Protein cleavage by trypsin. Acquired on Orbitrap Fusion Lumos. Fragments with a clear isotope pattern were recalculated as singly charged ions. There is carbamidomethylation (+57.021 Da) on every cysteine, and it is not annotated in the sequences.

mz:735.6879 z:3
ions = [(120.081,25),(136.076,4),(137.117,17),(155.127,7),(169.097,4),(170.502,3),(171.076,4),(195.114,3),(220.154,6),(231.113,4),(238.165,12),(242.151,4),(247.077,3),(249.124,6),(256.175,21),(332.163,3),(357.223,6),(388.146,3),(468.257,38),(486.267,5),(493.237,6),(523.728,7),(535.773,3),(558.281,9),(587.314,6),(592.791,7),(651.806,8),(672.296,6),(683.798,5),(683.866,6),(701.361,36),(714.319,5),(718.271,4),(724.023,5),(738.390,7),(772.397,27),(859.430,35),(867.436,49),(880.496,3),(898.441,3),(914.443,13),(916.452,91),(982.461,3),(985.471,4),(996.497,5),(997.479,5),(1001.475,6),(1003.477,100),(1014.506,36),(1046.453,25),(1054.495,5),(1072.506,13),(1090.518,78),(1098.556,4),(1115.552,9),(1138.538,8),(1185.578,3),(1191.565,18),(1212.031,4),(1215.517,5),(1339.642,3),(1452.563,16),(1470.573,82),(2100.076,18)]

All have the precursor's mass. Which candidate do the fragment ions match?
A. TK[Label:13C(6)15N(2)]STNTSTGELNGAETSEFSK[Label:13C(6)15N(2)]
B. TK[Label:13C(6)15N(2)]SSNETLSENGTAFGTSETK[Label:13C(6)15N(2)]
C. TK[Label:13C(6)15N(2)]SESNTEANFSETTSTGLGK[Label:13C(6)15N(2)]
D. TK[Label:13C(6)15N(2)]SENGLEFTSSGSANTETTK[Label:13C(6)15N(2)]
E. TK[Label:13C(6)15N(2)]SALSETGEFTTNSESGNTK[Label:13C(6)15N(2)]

Best fit: D

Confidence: high
Matched peaks: 120.08 imm F, 137.12 y1-H2O+, 155.13 y1+, 220.15 b2-H2O+, 231.11 internal FT-H2O, 238.17 b2+, 249.12 internal FT, 256.18 y2+, 357.22 y3+, 388.15 internal SENG, 468.26 y4-H2O+, 486.27 y4+, 493.24 y10-H2O++, 558.28 b10++, 587.31 y5+, 592.79 b11-H2O++, 701.36 y6+, 738.39 b7+, 772.40 y7+, 859.43 y8+, 867.44 b8+, 898.44 y9-H2O+, 916.45 y9+, 985.47 y10-H2O+, 996.50 b9-H2O+, 997.48 b9-NH3+, 1003.48 y10+, 1014.51 b9+, 1072.51 y11-H2O+, 1090.52 y11+, 1115.55 b10+, 1191.57 y12+